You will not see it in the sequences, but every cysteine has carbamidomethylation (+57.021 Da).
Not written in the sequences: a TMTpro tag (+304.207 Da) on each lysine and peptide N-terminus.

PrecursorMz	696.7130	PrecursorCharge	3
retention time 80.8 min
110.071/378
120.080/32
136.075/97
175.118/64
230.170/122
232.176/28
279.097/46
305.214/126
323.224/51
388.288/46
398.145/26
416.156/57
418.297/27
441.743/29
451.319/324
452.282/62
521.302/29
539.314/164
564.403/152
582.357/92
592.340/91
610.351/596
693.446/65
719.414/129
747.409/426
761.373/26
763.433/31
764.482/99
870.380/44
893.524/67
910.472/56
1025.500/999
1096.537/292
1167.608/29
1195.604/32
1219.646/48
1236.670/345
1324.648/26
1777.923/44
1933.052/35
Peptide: FSAHYDAVEAELK (99%)
Elemental formula: C83[13C]14H148N18[15N]4O28; Calculated mass: 2087.1185 Da; Matched intensity: 82%; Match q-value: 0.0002; Order not fixed by the main ion series: none
Interpreted peaks: 451.319 y1, 564.403 y2, 693.446 y3, 764.482 y4, 893.524 y5, 452.282 b1, 539.314 b2, 610.351 b3, 747.409 b4, 910.472 b5, 1025.500 b6, 1096.537 b7, 1195.604 b8, 1324.648 b9, 521.302 b2-H2O, 592.340 b3-H2O, 582.357 a3, 719.414 a4, 1167.608 a8, 279.097 internal YD, 416.156 internal HYD, 110.071 imm H, 120.080 imm F, 136.075 imm Y, 305.214 cleaved tag

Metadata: Origin (species): Mus musculus. Conditions of this sample: material: chondrocytes; extract: total protein (unenriched); fraction: 02. The digesting enzyme was trypsin. Instrument for these spectra: Orbitrap Fusion Lumos.